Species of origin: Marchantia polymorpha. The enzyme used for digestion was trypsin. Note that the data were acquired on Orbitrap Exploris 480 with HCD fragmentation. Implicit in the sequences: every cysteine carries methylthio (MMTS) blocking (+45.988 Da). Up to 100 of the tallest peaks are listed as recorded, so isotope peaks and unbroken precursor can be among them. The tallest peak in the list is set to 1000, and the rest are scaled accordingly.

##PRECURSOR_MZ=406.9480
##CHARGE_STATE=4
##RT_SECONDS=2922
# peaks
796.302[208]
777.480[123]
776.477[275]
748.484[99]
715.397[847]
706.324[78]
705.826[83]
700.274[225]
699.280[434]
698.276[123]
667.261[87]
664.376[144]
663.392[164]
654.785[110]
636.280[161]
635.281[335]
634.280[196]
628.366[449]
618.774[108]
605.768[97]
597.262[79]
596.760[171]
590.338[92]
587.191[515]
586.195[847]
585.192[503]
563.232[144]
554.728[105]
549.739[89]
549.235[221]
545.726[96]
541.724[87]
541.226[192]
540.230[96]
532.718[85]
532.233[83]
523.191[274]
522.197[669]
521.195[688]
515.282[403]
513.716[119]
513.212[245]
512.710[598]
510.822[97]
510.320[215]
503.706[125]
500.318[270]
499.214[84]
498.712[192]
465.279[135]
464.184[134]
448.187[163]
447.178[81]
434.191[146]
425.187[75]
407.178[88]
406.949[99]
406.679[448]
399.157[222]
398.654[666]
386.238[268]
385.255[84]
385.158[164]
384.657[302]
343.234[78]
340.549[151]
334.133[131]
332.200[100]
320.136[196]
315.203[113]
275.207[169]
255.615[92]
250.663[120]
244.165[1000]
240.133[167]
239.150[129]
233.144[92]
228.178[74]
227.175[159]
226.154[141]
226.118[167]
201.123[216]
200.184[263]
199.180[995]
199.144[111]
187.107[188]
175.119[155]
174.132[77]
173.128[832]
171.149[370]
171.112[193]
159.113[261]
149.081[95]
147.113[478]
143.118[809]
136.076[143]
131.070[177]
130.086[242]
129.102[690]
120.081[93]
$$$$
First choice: AVSIEEEVETPQKK and a calcium ion in place of two protons (+37.947 Da), position not fixed by the fragments, probability 0.75
Annotation: 129.102 is y1-H2O | 130.086 is y1-NH3 | 143.118 is a2 | 147.113 is y1 | 171.112 is b2 | 240.133 is b3-H2O | 250.663 is y4²⁺ | 275.207 is y2 | 385.255 is y3-H2O | 386.238 is y3-NH3 | 406.949 is parent⁴⁺ | 500.318 is y4 | 618.774 is y10-H2O²⁺ | 667.261 is b6 | 796.302 is b7